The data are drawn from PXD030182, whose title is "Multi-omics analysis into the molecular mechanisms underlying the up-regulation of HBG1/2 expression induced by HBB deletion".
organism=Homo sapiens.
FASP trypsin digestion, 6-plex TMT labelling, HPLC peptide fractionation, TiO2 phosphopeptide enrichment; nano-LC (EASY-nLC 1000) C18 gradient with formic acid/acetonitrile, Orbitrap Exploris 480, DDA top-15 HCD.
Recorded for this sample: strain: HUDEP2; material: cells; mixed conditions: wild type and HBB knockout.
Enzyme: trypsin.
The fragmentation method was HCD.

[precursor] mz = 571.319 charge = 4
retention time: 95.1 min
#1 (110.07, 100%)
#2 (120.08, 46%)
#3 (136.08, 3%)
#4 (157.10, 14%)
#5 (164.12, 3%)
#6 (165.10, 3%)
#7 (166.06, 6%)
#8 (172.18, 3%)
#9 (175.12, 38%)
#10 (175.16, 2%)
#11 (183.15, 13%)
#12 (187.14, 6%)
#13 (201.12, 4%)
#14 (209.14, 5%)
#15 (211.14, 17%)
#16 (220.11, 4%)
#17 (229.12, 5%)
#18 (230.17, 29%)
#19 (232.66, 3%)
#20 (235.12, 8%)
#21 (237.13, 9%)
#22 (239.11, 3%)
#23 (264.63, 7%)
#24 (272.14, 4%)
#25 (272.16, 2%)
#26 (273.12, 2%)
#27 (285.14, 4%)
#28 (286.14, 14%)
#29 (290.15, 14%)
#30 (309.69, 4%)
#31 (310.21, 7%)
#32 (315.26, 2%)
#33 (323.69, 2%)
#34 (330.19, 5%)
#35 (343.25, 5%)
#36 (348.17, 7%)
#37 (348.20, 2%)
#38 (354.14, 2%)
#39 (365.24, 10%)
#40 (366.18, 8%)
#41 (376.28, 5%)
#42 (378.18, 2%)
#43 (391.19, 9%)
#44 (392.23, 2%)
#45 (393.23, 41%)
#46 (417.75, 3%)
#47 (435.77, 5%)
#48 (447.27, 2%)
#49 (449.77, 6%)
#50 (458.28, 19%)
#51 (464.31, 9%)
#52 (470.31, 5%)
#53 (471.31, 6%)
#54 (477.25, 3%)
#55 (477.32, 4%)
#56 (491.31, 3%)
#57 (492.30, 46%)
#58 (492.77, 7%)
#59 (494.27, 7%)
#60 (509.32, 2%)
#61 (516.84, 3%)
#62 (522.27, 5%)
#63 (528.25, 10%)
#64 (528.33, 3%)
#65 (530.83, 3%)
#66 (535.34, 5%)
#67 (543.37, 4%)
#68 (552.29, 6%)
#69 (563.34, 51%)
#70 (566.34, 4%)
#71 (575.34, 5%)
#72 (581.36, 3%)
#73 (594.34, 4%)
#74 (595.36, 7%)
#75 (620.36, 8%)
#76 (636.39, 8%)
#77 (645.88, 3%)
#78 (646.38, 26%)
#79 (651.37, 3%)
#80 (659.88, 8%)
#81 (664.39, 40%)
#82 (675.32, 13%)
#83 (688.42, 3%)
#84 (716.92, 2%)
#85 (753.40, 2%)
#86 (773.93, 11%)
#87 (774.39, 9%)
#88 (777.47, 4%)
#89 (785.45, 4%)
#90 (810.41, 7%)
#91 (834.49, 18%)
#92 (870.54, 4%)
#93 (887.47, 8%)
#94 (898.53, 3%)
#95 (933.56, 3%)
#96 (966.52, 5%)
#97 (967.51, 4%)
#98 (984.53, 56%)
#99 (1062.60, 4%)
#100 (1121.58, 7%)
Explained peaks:
175.12: y1 +R
290.15: y2 +N[Deamidated]
391.19: y3 +T
528.25: y4 +H
264.63: y4++
675.32: y5 +F
774.39: y6 +V
887.47: y7 +L
984.53: y8 +P
492.77: y8++
1121.58: y9 +H
753.40: y13++
393.23: b1 +[TMT6plex]-Y
492.30: b2 +V
563.34: b3 +A
664.39: b4 +T
777.47: b5 +L
834.49: b6 +G
933.56: b7 +V
1062.60: b8 +E
272.14: y2-H2O
273.12: y2-NH3
966.52: y8-H2O
967.51: y8-NH3
552.29: y9-H2O++
646.38: b4-H2O
365.24: a1
464.31: a2
535.34: a3
636.39: a4
157.10: int GV
183.15: int PL-CO
201.12: int VE-CO
209.14: int VH-CO
211.14: int PL
229.12: int VE
235.12: int HP
237.13: int VH
239.11: int HT
272.16: int VAT
285.14: int FH
286.14: int GVE
310.21: int PLV
348.17: int EVH-H2O
348.20: int HPL
354.14: int HTN[Deamidated]
366.18: int EVH
447.27: int VHPL
594.34: int PLVFH
110.07: imm(H)
120.08: imm(F)
136.08: imm(Y)
230.17: cleaved tag
What it could be: {"[TMT6plex]-YVATLGVEVHPLVFHTN[Deamidated]R": "very strong, 99%"}
Calculated mass: 2281.2422 Da
Organism: Homo sapiens
Observed mass: 2281.247 Da